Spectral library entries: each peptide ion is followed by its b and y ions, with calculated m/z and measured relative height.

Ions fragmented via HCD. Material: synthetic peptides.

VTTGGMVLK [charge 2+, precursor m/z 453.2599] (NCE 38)
1. 147.113(98.0) "y1"
2. 201.123(56.0) "b2"
3. 260.197(100.0) "y2"
4. 359.265(46.0) "y3"
5. 490.306(10.0) "y4"
6. 547.254(8.0) "b6"
7. 547.327(21.0) "y5"
8. 604.349(84.0) "y6"
9. 705.396(90.0) "y7"
10. 806.444(47.0) "y8"

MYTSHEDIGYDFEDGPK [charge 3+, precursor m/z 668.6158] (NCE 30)
1. 147.113(6.0) "y1"
2. 244.166(15.0) "y2"
3. 295.111(14.0) "b2"
4. 301.187(76.0) "y3"
5. 346.666(1.0) "y6^2+"
6. 416.214(25.0) "y4"
7. 432.663(8.0) "b7^2+"
8. 485.711(2.0) "y8^2+"
9. 489.205(6.0) "b8^2+"
10. 545.257(27.0) "y5"
11. 620.250(7.0) "b5"
12. 656.761(2.0) "b11^2+"
13. 692.325(62.0) "y6"
14. 749.292(6.0) "b6"
15. 761.328(34.0) "y13^2+"
16. 804.844(16.0) "y14^2+"
17. 807.352(100.0) "y7"
18. 855.368(36.0) "y15^2+"
19. 864.319(50.0) "b7"
20. 936.900(38.0) "y16^2+"
21. 970.415(36.0) "y8"
22. 977.403(13.0) "b8"
23. 1027.437(79.0) "y9"
24. 1034.425(35.0) "b9"
25. 1140.521(12.0) "y10"
26. 1255.548(19.0) "y11"
27. 1312.515(2.0) "b11"
28. 1384.590(13.0) "y12"

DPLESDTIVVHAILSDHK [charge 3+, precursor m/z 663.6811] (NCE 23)
1. 213.087(16.0) "b2"
2. 284.172(20.0) "y2"
3. 326.171(28.0) "b3"
4. 455.214(32.0) "b4"
5. 460.751(4.0) "y8^2+"
6. 542.246(8.0) "b5"
7. 559.819(4.0) "y10^2+"
8. 603.804(4.0) "b11^2+"
9. 639.322(4.0) "b12^2+"
10. 666.885(8.0) "y12^2+"
11. 712.399(4.0) "y6"
12. 724.399(16.0) "y13^2+"
13. 767.915(100.0) "y14^2+"
14. 783.436(4.0) "y7"
15. 832.436(88.0) "y15^2+"
16. 853.436(12.0) "b16^2+"
17. 888.978(36.0) "y16^2+"

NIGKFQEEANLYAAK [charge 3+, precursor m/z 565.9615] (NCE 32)
1. 147.113(18.0) "y1"
2. 218.150(24.0) "y2"
3. 228.134(27.0) "b2"
4. 283.171(1.0) "y5^2+"
5. 285.156(2.0) "b3"
6. 289.187(32.0) "y3"
7. 340.192(1.0) "y6^2+"
8. 375.711(1.0) "y7^2+"
9. 452.250(40.0) "y4"
10. 509.254(4.0) "b9^2+"
11. 565.334(23.0) "y5"
12. 642.317(4.0) "y11^2+"
13. 679.377(34.0) "y6"
14. 688.378(2.0) "b6"
15. 706.364(9.0) "y12^2+"
16. 734.875(100.0) "y13^2+"
17. 739.867(6.0) "b13^2+"
18. 750.414(43.0) "y7"
19. 791.417(8.0) "y14^2+"
20. 817.420(2.0) "b7"
21. 879.457(22.0) "y8"
22. 946.463(2.0) "b8"
23. 1008.500(25.0) "y9"
24. 1017.500(6.0) "b9"
25. 1136.558(14.0) "y10"
26. 1283.627(18.0) "y11"

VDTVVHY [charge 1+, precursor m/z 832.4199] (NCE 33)
1. 215.103(5.0) "b2"
2. 316.150(32.0) "b3"
3. 319.140(100.0) "y2"
4. 415.219(30.0) "b4"
5. 418.208(20.0) "y3"
6. 514.287(8.0) "b5"
7. 517.277(2.0) "y4"
8. 618.325(7.0) "y5"
9. 651.346(11.0) "b6"
10. 733.352(1.0) "y6"

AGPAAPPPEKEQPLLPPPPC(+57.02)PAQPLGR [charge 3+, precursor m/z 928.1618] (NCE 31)
1. 175.119(2.0) "y1"
2. 226.119(10.0) "b3"
3. 297.156(15.0) "b4"
4. 368.193(34.0) "b5"
5. 442.277(4.0) "y4"
6. 465.246(6.0) "b6"
7. 498.258(5.0) "y9^2+"
8. 546.785(50.0) "y10^2+"
9. 562.298(1.0) "b7"
10. 595.311(27.0) "y11^2+"
11. 643.837(100.0) "y12^2+"
12. 692.367(3.0) "b14^2+"
13. 700.379(1.0) "y13^2+"
14. 738.426(7.0) "y7"
15. 748.909(1.0) "b15^2+"
16. 995.509(7.0) "y9"
17. 1045.531(2.0) "b11"
18. 1092.562(19.0) "y10"
19. 1159.620(3.0) "y21^2+"
20. 1173.590(5.0) "b12"
21. 1189.615(22.0) "y11"
22. 1208.146(18.0) "y22^2+"
23. 1286.667(58.0) "y12"
24. 1399.751(2.0) "y13"
25. 1496.811(13.0) "b15"

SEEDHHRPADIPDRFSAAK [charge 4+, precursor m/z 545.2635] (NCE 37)
1. 147.113(93.0) "y1"
2. 217.082(100.0) "b2"
3. 218.150(26.7) "y2"
4. 289.187(5.8) "y3"
5. 340.198(24.4) "y6^2+"
6. 346.124(8.1) "b3"
7. 376.219(9.3) "y4"
8. 446.189(16.3) "b7^2+"
9. 446.238(37.2) "y8^2+"
10. 481.928(11.6) "y13^3+"
11. 502.780(59.3) "y9^2+"
12. 527.615(22.1) "y14^3+"
13. 552.589(15.1) "b14^3+"
14. 573.301(33.7) "y15^3+"
15. 587.747(55.8) "b10^2+"
16. 598.210(16.3) "b5"
17. 611.643(14.0) "y16^3+"
18. 630.622(16.3) "b16^3+"
19. 644.338(18.6) "y12^2+"
20. 654.301(17.4) "b17^3+"
21. 654.657(36.0) "y17^3+"
22. 677.980(20.9) "b18^3+"
23. 679.389(15.1) "y6"
24. 722.389(17.4) "y13^2+"
25. 735.269(8.1) "b6"
26. 790.918(36.0) "y14^2+"
27. 794.416(15.1) "y7"
28. 859.448(25.6) "y15^2+"
29. 891.468(93.0) "y8"
30. 916.961(7.0) "y16^2+"
31. 980.948(7.0) "b17^2+"
32. 1004.552(16.3) "y9"
33. 1174.487(7.0) "b10"
34. 1287.669(10.5) "y12"

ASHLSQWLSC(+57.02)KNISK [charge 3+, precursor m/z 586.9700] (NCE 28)
1. 147.113(30.8) "y1"
2. 234.145(23.1) "y2"
3. 296.135(38.5) "b3"
4. 405.698(15.4) "b7^2+"
5. 409.219(15.4) "b4"
6. 418.718(23.1) "y7^2+"
7. 461.272(7.7) "y4"
8. 462.240(7.7) "b8^2+"
9. 568.300(23.1) "y9^2+"
10. 589.367(15.4) "y5"
11. 624.310(30.8) "b6"
12. 675.845(76.9) "y11^2+"
13. 706.841(15.4) "b12^2+"
14. 732.387(84.6) "y12^2+"
15. 749.397(38.5) "y6"
16. 763.383(15.4) "b13^2+"
17. 800.917(30.8) "y13^2+"
18. 806.899(15.4) "b14^2+"
19. 810.389(38.5) "b7"
20. 836.429(100.0) "y7"
21. 923.473(7.7) "b8"
22. 949.514(23.1) "y8"

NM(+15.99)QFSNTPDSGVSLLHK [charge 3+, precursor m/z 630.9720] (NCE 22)
1. 147.113(2.0) "y1"
2. 262.086(30.0) "b2"
3. 284.172(3.0) "y2"
4. 348.724(2.0) "y6^2+"
5. 377.235(2.0) "y7^2+"
6. 390.144(11.0) "b3"
7. 397.256(2.0) "y3"
8. 420.751(9.0) "y8^2+"
9. 510.340(2.0) "y4"
10. 526.790(100.0) "y10^2+"
11. 537.213(15.0) "b4"
12. 577.314(16.0) "y11^2+"
13. 597.372(17.0) "y5"
14. 624.245(5.0) "b5"
15. 634.336(6.0) "y12^2+"
16. 677.852(41.0) "y13^2+"
17. 696.440(5.0) "y6"
18. 738.288(13.0) "b6"
19. 751.386(47.0) "y14^2+"
20. 753.462(12.0) "y7"
21. 815.415(58.0) "y15^2+"
22. 839.335(26.0) "b7"
23. 840.494(9.0) "y8"
24. 872.902(2.0) "b16^2+"
25. 955.521(8.0) "y9"
26. 1052.573(38.0) "y10"
27. 1195.468(2.0) "b11"

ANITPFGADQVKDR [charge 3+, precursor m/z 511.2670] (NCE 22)
1. 186.087(20.0) "b2"
2. 299.171(8.0) "b3"
3. 400.219(12.0) "b4"
4. 444.730(2.0) "y8^2+"
5. 518.265(3.0) "y9^2+"
6. 566.791(100.0) "y10^2+"
7. 617.315(57.0) "y11^2+"
8. 673.857(27.0) "y12^2+"
9. 730.878(2.0) "y13^2+"
10. 888.453(1.0) "y8"

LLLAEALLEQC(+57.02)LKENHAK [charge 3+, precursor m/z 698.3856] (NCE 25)
1. 227.175(25.0) "b2"
2. 340.259(8.0) "b3"
3. 411.297(3.0) "b4"
4. 540.339(2.0) "b5"
5. 564.285(2.0) "y9^2+"
6. 611.376(4.0) "b6"
7. 628.806(8.0) "y10^2+"
8. 685.348(13.0) "y11^2+"
9. 724.460(2.0) "b7"
10. 741.890(13.0) "y12^2+"
11. 777.409(21.0) "y13^2+"
12. 841.930(31.0) "y14^2+"
13. 877.449(56.0) "y15^2+"
14. 933.991(100.0) "y16^2+"
15. 990.533(8.0) "y17^2+"

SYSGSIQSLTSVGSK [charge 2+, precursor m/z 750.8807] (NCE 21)
1. 147.113(5.0) "y1"
2. 234.145(7.0) "y2"
3. 251.103(42.0) "b2"
4. 291.166(53.0) "y3"
5. 338.135(22.0) "b3"
6. 390.235(11.0) "y4"
7. 395.156(5.0) "b4"
8. 477.267(24.0) "y5"
9. 482.188(14.0) "b5"
10. 510.290(2.0) "y10^2+"
11. 553.806(2.0) "y11^2+"
12. 578.314(36.0) "y6"
13. 582.317(4.0) "y12^2+"
14. 595.272(17.0) "b6"
15. 625.833(100.0) "y13^2+"
16. 691.398(18.0) "y7"
17. 707.365(6.0) "y14^2+"
18. 723.331(19.0) "b7"
19. 778.430(70.0) "y8"
20. 810.363(6.0) "b8"
21. 906.489(85.0) "y9"
22. 923.447(6.0) "b9"
23. 1019.573(27.0) "y10"
24. 1024.495(5.0) "b10"
25. 1106.605(13.0) "y11"
26. 1111.527(2.0) "b11"
27. 1163.627(25.0) "y12"
28. 1210.595(5.0) "b12"
29. 1250.659(40.0) "y13"
30. 1267.616(1.0) "b13"
31. 1354.649(1.0) "b14"

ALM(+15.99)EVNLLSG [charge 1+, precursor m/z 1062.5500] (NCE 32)
1. 185.128(8.0) "b2"
2. 276.155(3.0) "y3"
3. 332.164(48.0) "b3"
4. 461.206(100.0) "b4"
5. 560.275(46.0) "b5"
6. 674.318(38.0) "b6"
7. 787.402(80.0) "b7"
8. 900.486(10.0) "b8"

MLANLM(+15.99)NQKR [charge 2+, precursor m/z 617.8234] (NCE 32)
1. 175.119(57.0) "y1"
2. 245.132(100.0) "b2"
3. 303.214(16.0) "y2"
4. 316.169(32.0) "b3"
5. 403.221(16.0) "y6^2+"
6. 430.212(23.0) "b4"
7. 431.272(7.0) "y3"
8. 460.243(30.0) "y7^2+"
9. 495.761(74.0) "y8^2+"
10. 543.296(13.0) "b5"
11. 545.315(37.0) "y4"
12. 552.303(36.0) "y9^2+"
13. 692.351(49.0) "y5"
14. 805.435(30.0) "y6"
15. 919.478(47.0) "y7"
16. 990.515(82.0) "y8"
17. 1103.599(9.0) "y9"